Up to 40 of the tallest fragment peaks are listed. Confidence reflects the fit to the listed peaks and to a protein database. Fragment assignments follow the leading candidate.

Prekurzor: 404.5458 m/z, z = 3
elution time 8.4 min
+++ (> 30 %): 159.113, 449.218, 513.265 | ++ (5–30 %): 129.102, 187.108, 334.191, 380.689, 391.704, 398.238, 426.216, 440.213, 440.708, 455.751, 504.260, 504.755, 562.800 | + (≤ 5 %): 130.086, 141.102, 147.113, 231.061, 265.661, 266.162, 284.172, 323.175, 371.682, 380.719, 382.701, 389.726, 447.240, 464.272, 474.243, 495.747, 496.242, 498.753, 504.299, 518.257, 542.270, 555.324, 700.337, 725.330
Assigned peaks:
147.113 → y1
284.172 → y2
398.238 → y6++
455.751 → y7++
513.265 → y8++
562.800 → y9++
187.108 → b2
129.102 → y1-H2O
130.086 → y1-NH3
266.162 → y2-H2O
389.726 → y6-NH3++
447.240 → y7-NH3++
504.260 → y8-H2O++
504.755 → y8-NH3++
159.113 → a2
231.061 → internal DD
Sequence: SVDDAQRRHK (99%)
Calculated monoisotopic mass: 1210.6167 Da
Precursor mass error: -0.9 ppm
Share of listed intensity explained: 68%
Bond coverage: 6 of 9

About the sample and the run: Peptides were produced with trypsin as the protease. Which instrument and fragmentation? Orbitrap Exploris 480 and HCD.